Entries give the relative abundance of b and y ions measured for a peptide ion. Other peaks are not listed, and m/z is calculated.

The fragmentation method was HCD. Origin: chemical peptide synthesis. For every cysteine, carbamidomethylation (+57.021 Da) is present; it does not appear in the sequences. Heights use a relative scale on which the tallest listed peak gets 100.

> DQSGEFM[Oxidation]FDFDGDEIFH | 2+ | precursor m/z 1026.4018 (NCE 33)
156.0768(100) y1
244.0928(44) b2
303.1452(57) y2
331.1248(9) b3
416.2292(14) y3
517.1889(6) b5
545.2719(14) y4
660.2988(5) y5
717.3203(33) y6
832.3472(20) y7
979.4156(27) y8
1094.4425(27) y9
1241.5110(32) y10
1388.5464(9) y11
1535.6147(6) y12

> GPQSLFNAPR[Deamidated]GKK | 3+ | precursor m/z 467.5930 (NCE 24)
147.1128(11) y1
155.0815(31) b2
283.1401(13) b3
293.6872(21) y5^2
329.2057(5) y6^2
332.2292(10) y3
386.2272(4) y7^2
459.7614(32) y8^2
483.2562(9) b5
516.3035(15) y9^2
559.8195(100) y10^2
586.3671(43) y5
623.8488(69) y11^2
630.3246(6) b6
657.4042(13) y6
744.3675(13) b7
771.4471(11) y7

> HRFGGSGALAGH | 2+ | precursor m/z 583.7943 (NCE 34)
156.0768(100) y1
213.0982(61) y2
284.1353(25) y3
294.1673(8) b2
350.1697(4) b7^2
385.6883(17) b8^2
397.2194(5) y4
442.2303(10) b9^2
468.2565(1) y5
477.7488(5) b10^2
506.2596(4) b11^2
515.2649(3) y11^2
525.2780(1) y6
699.3322(3) b7
726.3529(1) y9
770.3693(16) b8
873.4213(4) y10
883.4533(17) b9
954.4904(24) b10
1011.5119(48) b11
1029.5225(6) y11

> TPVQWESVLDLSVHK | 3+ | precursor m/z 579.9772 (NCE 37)
147.1128(18) y1
199.1077(14) b2
284.1717(100) y2
292.1818(5) y5^2
298.1761(9) b3
349.6952(3) y6^2
383.2401(18) y3
426.2347(39) b4
470.2722(47) y4
583.3562(53) y5
612.3140(33) b5
698.3832(95) y6
741.3566(27) b6
828.3887(32) b7
927.4570(7) b8
997.5677(11) y9
1126.6102(3) y10
1155.5681(2) b10
1312.6896(3) y11

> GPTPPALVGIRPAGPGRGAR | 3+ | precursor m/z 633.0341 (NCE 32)
155.0815(17) b2
175.1190(4) y1
256.1292(11) b3
554.3283(4) y11^2
582.8391(9) y12^2
632.3733(11) y13^2
688.9153(6) y14^2
724.4338(13) y15^2
772.9603(85) y16^2
821.4866(100) y17^2
838.4642(2) y9
872.0104(24) y18^2

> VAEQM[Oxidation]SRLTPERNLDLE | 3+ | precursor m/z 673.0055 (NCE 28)
148.0604(47) y1
171.1128(55) b2
261.1445(17) y2
300.1554(9) b3
376.1714(1) y3
409.6949(11) b7^2
428.2140(2) b4
466.2369(12) b8^2
493.2511(17) y8^2
516.7607(19) b9^2
543.7749(1) y9^2
575.2494(1) b5
678.3675(2) y11^2
721.8835(14) y12^2
759.3995(2) y6
764.8805(2) b13^2
795.4012(18) y13^2
821.4225(5) b14^2
859.4305(36) y14^2
878.9360(56) b15^2
888.4421(2) y7
923.9518(100) y15^2
931.4666(2) b8
935.4780(27) b16^2
959.4704(81) y16^2
985.4949(39) y8
1032.5143(5) b9
1086.5426(3) y9
1199.6266(2) y10

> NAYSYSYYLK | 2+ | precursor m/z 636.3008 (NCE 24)
147.1128(5) y1
186.0873(51) b2
260.1969(4) y2
349.1506(39) b3
423.2602(5) y3
436.1827(6) b4
543.7607(10) y8^2
579.2793(1) y9^2
586.3235(5) y4
673.3555(17) y5
836.4189(29) y6
923.4509(98) y7
1086.5143(100) y8
1157.5514(5) y9

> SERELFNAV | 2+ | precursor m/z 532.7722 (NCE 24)
118.0863(28) y1
189.1234(45) y2
217.0819(5) b2
303.1663(11) y3
373.1830(6) b3
381.6927(4) b6^2
438.7141(48) b7^2
450.2347(7) y4
474.2327(100) b8^2
502.2256(7) b4
615.3097(50) b5
762.3781(62) b6
848.4625(5) y7
876.4210(94) b7
947.4581(67) b8

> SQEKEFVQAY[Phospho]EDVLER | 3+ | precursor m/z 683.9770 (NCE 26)
175.1190(19) y1
216.0979(40) b2
304.1616(20) y2
345.1405(9) b3
417.2456(53) y3
424.7111(4) b7^2
473.2354(4) b4
488.7404(29) b8^2
502.2102(2) y7^2
516.3140(31) y4
524.2589(14) b9^2
537.7288(56) y8^2
601.7581(53) y9^2
631.3409(51) y5
645.7737(12) b10^2
651.2923(13) y10^2
710.2950(3) b11^2
749.3464(42) b6
760.3835(62) y6
767.8085(8) b12^2
817.3427(3) b13^2
848.4149(76) b7
853.3953(19) y13^2
917.9166(55) y14^2
976.4734(27) b8
1003.4132(79) y7
1047.5105(11) b9
1074.4503(100) y8
1202.5089(4) y9

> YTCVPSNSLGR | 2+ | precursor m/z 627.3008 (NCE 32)
175.1190(12) y1
232.1404(19) y2
265.1183(7) b2
317.1694(2) y6^2
345.2245(9) y3
365.6957(6) y7^2
415.2299(9) y8^2
425.1489(11) b3
432.2565(9) y4
495.2453(100) y9^2
524.2173(4) b4
545.7691(13) y10^2
546.2994(31) y5
621.2701(4) b5
633.3315(27) y6
730.3842(100) y7
829.4526(10) y8
909.3771(1) b8
989.4833(12) y9
1022.4612(3) b9
1090.5310(1) y10

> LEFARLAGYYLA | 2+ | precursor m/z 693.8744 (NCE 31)
203.1390(45) y2
243.1339(18) b2
366.2024(5) y3
390.2024(2) b3
429.7452(3) b8^2
511.2769(11) b9^2
592.8086(3) b10^2
617.3406(7) b5
730.4246(5) b6
801.4617(16) b7
858.4832(20) b8
926.5094(2) y8
997.5466(4) y9
1021.5466(83) b9
1144.6150(13) y10
1184.6099(100) b10
1273.6576(2) y11
1297.6940(2) b11

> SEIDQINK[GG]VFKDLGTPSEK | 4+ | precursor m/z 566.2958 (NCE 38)
147.1128(17) y1
217.0819(74) b2
230.6237(9) y4^2
276.1554(8) y2
330.1660(5) b3
363.1874(16) y3
445.1929(4) b4
460.2402(100) y4
487.7613(7) y9^2
561.2878(18) y5
573.2515(3) b5
610.8297(6) y11^2
618.3093(34) y6
731.3934(24) y7
731.8986(10) y12^2
788.9201(22) y13^2
845.4622(16) y14^2
846.4203(37) y8
901.9678(4) b15^2
909.4915(3) y15^2
967.0049(10) y16^2
974.5153(13) y9
1121.5837(21) y10
1220.6521(10) y11
1462.7900(2) y12
1576.8330(2) y13

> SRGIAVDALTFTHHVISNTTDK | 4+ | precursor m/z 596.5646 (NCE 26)
147.1128(6) y1
292.6794(2) b6^2
350.1928(9) b7^2
385.7114(7) b8^2
414.2459(4) b4
442.2534(2) b9^2
485.2831(20) b5
492.7773(7) b10^2
500.9196(7) y13^3
535.9547(6) b15^3
538.6143(11) y14^3
562.2933(6) y15^3
573.6494(2) b16^3
576.2938(6) y10^2
578.2780(6) y5
584.3515(9) b6
600.6356(11) y16^3
626.8177(11) y11^2
633.6584(4) y17^3
665.3101(7) y6
674.3569(2) b19^3
699.3784(24) b7
700.3519(35) y12^2
746.3818(2) b21^3
750.8757(100) y13^2
753.8942(4) b14^2
770.4155(43) b8
778.3941(11) y7
807.4177(24) y14^2
842.9363(17) y15^2
877.4625(4) y8
883.4996(9) b9
900.4498(20) y16^2
1014.5214(4) y9